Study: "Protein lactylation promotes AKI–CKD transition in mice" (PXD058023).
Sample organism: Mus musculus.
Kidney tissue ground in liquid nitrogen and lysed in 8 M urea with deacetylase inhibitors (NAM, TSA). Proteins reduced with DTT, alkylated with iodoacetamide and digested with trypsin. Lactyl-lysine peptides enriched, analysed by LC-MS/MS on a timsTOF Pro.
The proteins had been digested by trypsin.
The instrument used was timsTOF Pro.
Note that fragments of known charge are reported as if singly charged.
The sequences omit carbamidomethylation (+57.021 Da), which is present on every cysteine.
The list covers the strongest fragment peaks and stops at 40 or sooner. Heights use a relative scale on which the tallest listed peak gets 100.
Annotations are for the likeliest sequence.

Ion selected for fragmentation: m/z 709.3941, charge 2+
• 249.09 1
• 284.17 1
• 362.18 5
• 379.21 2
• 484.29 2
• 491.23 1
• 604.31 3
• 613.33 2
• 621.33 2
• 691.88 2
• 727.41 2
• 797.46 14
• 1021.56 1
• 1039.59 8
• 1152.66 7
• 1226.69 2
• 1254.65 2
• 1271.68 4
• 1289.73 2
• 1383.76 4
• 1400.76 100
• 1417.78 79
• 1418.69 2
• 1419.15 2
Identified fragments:
- 284.17: y2
- 484.29: y3
- 613.33: y4
- 797.46: y6
- 1039.59: y8
- 1152.66: y9
- 1289.73: y10
- 379.21: b3
- 621.33: b5
- 1271.68: b10
- 1021.56: y8-H2O
- 249.09: b2-NH3
- 362.18: b3-NH3
- 491.23: b4-NH3
- 604.31: b5-NH3
- 1254.65: b10-NH3
- 1417.78: prec
Peptide candidates:
#1 QHIELALEK(lac)HK	0.90
Calculated monoisotopic mass: 1416.7725 Da; Share of listed intensity explained: 55%; Bonds covered: 8 of 10; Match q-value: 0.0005; Organism: Mus musculus; Observed mass: 1416.774 Da; Residues the ladder does not order: E4-L5, A6-L7